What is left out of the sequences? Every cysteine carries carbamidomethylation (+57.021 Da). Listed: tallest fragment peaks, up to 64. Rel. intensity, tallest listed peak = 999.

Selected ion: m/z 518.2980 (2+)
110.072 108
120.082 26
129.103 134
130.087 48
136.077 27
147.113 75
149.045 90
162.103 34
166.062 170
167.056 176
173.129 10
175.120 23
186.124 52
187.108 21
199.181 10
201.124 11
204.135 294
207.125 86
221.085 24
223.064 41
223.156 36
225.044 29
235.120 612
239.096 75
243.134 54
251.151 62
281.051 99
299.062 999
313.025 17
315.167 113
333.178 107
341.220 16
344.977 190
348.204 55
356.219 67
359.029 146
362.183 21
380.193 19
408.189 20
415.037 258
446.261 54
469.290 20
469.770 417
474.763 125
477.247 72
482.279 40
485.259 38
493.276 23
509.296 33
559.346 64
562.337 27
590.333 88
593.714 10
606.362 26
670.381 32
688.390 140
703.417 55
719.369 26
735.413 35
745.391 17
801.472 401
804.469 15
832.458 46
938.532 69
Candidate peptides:
- PHLQ(+0.98)LIEGK | 99%
PTMs: deamidation on Q4 | Mass error: +5.2 ppm | Intensity explained: 56% | Protein match: Band 4.1-like protein 2 (EPB41L2, O43491) | Residues: 603-611 | Organism: Homo sapiens | Observed mass: 1034.581 Da | Residues the ladder does not order: none
Peak identities: [(147.113, "y_1"), (204.135, "y_2"), (333.178, "y_3"), (446.261, "y_4"), (559.346, "y_5"), (688.390, "y_6"), (801.472, "y_7"), (938.532, "y_8"), (469.770, "y_8²⁺"), (235.120, "b_2"), (348.204, "b_3"), (477.247, "b_4"), (590.333, "b_5"), (703.417, "b_6"), (832.458, "b_7"), (129.103, "y_1-H2O"), (130.087, "y_1-NH3"), (186.124, "y_2-H2O"), (187.108, "y_2-NH3"), (315.167, "y_3-H2O"), (670.381, "y_6-H2O"), (207.125, "a_2"), (562.337, "a_5"), (804.469, "a_7"), (509.296, "p-H2O²⁺"), (223.156, "int. HL-CO"), (243.134, "int. LQ(+0.98)"), (251.151, "int. HL"), (356.219, "int. LQ(+0.98)L"), (380.193, "int. HLQ(+0.98)"), (485.259, "int. Q(+0.98)LIE"), (493.276, "int. HLQ(+0.98)L"), (110.072, "Imm-H")]

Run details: The origin of the sample is Homo sapiens. How were the ions fragmented? By HCD.